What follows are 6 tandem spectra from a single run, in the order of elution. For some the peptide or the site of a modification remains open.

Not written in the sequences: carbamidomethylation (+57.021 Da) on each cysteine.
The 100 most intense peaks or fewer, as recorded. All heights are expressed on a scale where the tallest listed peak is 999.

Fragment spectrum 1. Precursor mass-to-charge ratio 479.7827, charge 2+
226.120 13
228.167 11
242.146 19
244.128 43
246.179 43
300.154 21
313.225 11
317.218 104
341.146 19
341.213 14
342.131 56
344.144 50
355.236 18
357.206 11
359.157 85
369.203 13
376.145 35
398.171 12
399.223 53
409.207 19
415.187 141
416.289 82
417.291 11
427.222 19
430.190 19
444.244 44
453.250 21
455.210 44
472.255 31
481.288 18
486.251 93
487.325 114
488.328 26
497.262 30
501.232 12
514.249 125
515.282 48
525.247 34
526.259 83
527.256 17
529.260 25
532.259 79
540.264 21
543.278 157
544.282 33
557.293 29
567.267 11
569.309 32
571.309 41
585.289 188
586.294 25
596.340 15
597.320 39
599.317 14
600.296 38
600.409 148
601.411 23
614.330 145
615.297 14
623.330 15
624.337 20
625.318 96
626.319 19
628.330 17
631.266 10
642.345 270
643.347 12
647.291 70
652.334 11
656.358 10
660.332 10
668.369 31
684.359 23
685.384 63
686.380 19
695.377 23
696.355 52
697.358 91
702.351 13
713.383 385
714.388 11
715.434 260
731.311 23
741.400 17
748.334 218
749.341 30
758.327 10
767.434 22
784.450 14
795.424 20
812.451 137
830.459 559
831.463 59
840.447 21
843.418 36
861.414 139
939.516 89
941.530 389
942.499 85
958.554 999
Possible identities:
* KDDIAVAVK (99%)
Formula: C42H75N11O14
Mass error: +1.4 ppm
Neutral mass: 957.551 Da
Explained peaks: y2 = 246.179, y3 = 317.218, y4 = 416.289, y5 = 487.325, y6 = 600.409, y7 = 715.434, y8 = 830.459, b2 = 244.128, b3 = 359.157, b5 = 543.278, b6 = 642.345, b7 = 713.383, b8 = 812.451, b2-H2O = 226.120, b3-H2O = 341.146, b3-NH3 = 342.131, b4-NH3 = 455.210, b6-H2O = 624.337, b6-NH3 = 625.318, b7-H2O = 695.377, b7-NH3 = 696.355, b8-NH3 = 795.424, a5 = 515.282, a7 = 685.384, p = 958.554, internal DIA = 300.154, internal DDI = 344.144, internal IAVA = 355.236, internal DIAV = 399.223, y4+i = 417.291, y5+i = 488.328, b5+i = 544.282, y6+i = 601.411, b6-NH3+i = 626.319, b6+i = 643.347, b7+i = 714.388, y8+i = 831.463

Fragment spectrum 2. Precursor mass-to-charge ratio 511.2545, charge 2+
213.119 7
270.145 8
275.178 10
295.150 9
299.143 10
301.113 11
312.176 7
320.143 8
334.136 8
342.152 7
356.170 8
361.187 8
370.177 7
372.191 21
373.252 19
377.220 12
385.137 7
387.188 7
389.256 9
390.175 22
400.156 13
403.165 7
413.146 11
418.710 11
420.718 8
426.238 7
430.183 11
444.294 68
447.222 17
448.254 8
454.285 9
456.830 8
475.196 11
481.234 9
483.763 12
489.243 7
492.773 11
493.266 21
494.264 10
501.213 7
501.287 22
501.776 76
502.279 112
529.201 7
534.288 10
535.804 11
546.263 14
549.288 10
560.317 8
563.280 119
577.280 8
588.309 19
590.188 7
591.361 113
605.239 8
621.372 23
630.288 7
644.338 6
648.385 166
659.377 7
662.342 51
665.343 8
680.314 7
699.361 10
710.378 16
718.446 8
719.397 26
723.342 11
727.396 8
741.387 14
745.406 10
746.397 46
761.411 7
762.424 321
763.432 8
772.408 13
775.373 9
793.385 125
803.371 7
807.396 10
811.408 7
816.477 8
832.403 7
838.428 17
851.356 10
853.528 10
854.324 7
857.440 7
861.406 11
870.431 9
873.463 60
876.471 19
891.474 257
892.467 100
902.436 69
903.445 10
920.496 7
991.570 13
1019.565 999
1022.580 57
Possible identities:
* EVMVDATTR (90%)
Formula: C41H72N12O16S
Mass error: +3.4 ppm
Neutral mass: 1020.494 Da
Explained peaks: y3 = 377.220, y4 = 448.254, y5 = 563.280, y6 = 662.342, y7 = 793.385, y6-H2O = 644.338, y7-H2O = 775.373, b3-H2O = 342.152
Another precursor seems to contribute: KENGFAVVR/2 at m/z 510.28, with y4 = 444.294, y5 = 591.361, y6 = 648.385, y7 = 762.424, y8 = 891.474

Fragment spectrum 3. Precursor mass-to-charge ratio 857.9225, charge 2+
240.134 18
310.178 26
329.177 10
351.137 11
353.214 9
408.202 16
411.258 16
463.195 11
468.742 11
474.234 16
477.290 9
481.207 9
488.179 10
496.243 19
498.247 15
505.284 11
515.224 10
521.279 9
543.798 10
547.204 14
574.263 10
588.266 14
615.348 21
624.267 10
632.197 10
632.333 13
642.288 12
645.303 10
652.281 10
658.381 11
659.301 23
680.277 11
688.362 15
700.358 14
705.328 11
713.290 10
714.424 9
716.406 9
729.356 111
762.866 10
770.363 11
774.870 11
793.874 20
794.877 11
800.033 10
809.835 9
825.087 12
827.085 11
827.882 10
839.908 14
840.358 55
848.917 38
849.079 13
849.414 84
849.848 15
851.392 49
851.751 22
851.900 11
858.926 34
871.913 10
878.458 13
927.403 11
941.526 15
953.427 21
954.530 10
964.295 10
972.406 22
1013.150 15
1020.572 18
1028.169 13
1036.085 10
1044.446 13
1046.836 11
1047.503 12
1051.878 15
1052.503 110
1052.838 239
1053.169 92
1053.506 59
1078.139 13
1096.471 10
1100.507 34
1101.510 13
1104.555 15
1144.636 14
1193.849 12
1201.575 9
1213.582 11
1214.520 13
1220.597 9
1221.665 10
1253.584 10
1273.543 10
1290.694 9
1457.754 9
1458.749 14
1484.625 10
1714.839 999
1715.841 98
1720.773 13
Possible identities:
* EKPFLFIDNDGEYK (90%)
Formula: C80H115N17O25
Mass error: +3.2 ppm
Neutral mass: 1713.830 Da
Explained peaks: y2 = 310.178, y4 = 496.243, y8 = 953.427, y10 = 1213.582, y12²⁺ = 729.356, b5 = 615.348, b2-H2O = 240.134, p-H2O²⁺ = 848.917, p-NH3²⁺ = 849.414, p = 1714.839, p+i = 1715.841

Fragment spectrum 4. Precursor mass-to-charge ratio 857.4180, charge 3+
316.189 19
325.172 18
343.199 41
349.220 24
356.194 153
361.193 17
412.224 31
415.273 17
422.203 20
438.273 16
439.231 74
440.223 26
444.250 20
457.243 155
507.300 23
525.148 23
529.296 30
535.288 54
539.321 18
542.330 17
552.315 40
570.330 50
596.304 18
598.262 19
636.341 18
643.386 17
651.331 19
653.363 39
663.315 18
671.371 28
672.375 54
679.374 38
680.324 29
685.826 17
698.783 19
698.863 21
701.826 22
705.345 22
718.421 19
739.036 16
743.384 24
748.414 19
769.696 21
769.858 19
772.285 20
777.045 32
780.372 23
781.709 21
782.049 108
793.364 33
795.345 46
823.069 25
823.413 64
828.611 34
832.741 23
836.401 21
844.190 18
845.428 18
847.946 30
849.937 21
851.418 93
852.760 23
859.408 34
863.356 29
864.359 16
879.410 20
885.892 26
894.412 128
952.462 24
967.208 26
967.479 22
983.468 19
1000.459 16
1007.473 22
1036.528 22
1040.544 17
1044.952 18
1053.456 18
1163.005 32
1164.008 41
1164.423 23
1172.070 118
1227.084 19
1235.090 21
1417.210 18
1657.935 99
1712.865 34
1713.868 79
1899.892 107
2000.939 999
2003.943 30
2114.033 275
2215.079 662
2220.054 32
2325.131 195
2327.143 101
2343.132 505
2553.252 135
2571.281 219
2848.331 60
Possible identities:
* NLQTITLDNMNFEIKDFDDKR (90%)
Formula: C111H176N30O38S
Mass error: -6.3 ppm
Neutral mass: 2569.232 Da
Explained peaks: y5 = 680.324, y8 = 1036.528, y13²⁺ = 836.401, y15 = 1899.892, y16 = 2000.939, y17 = 2114.033, y18 = 2215.079, y19 = 2343.132, y19²⁺ = 1172.070, b3 = 356.194, b4 = 457.243, b5 = 570.330, b6 = 671.371, y5-NH3 = 663.315, y11-NH3²⁺ = 705.345, y19-H2O = 2325.131, b4-H2O = 439.231, b4-NH3 = 440.223, b5-H2O = 552.315, b6-H2O = 653.363, a5 = 542.330, p-H2O³⁺ = 851.418, internal TIT = 316.189, internal LQT = 343.199

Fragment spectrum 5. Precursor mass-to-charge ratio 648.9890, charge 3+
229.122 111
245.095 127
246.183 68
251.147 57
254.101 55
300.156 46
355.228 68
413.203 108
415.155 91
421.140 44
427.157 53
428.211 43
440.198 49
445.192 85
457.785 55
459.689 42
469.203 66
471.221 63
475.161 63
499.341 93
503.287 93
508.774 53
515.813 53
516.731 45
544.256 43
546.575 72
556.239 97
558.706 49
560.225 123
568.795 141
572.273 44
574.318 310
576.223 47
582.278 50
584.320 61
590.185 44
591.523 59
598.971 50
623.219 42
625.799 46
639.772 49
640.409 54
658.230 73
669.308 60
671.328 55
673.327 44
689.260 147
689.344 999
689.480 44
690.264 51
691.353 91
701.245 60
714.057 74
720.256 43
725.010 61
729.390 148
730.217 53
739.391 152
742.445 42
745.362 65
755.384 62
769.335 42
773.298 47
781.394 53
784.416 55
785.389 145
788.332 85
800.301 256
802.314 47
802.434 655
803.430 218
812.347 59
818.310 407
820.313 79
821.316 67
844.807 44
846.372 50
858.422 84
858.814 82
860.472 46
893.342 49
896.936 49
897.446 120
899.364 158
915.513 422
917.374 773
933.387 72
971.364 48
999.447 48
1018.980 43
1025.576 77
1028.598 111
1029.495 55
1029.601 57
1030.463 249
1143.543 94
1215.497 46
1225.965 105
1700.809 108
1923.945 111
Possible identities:
* VEDSEEEVILLDAIENK (99%)
Formula: C83H137N19O34
Mass error: -6.3 ppm
Neutral mass: 1943.945 Da
Explained peaks: y4 = 503.287, y5 = 574.318, y6 = 689.344, y7 = 802.434, y8 = 915.513, y9 = 1028.598, b2 = 229.122, b5 = 560.225, b6 = 689.260, b7 = 818.310, b8 = 917.374, b9 = 1030.463, b10 = 1143.543, y6-H2O = 671.328, y7-H2O = 784.416, y7-NH3 = 785.389, b7-H2O = 800.301, b8-H2O = 899.364, internal LDA = 300.156, internal AIEN = 428.211, b6+i = 690.264, y7+i = 803.430, y9+i = 1029.601

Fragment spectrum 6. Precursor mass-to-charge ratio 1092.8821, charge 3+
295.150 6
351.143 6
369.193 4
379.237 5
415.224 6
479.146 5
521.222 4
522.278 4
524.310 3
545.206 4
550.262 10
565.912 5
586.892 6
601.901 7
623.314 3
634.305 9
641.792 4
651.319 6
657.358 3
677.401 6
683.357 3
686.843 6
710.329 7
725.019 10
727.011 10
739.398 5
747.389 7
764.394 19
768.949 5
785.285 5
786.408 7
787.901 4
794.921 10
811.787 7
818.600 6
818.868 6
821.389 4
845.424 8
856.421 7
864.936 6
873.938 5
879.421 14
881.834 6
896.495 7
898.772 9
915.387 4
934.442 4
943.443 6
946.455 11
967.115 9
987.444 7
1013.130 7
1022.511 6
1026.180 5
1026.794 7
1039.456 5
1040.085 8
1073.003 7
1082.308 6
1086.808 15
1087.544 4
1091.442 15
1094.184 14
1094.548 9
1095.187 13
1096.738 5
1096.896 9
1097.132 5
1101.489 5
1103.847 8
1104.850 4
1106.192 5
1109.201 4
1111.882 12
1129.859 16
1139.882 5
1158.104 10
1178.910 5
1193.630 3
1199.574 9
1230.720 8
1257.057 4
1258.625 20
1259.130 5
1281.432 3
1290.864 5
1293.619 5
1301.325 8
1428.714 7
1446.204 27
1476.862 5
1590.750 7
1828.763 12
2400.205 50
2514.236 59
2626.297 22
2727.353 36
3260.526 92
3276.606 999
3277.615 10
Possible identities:
* LSWYTIDPVFYSSKPSGISNDDLSLNTTR (60%)
Neutral mass: 3275.624 Da
Explained peaks: y18²⁺ = 946.455, y22²⁺ = 1199.574, y24 = 2626.297, y25 = 2727.353, b4 = 550.262, b5 = 651.319, b6 = 764.394, b7 = 879.421, b23²⁺ = 1293.619, b3-H2O = 369.193, a5 = 623.314, p = 3276.606, p+i = 3277.615

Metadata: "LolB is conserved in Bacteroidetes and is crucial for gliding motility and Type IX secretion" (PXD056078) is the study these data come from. The sample was taken from Flavobacterium johnsoniae. Proteins were cut into peptides with trypsin. MS/MS acquired on timsTOF Pro.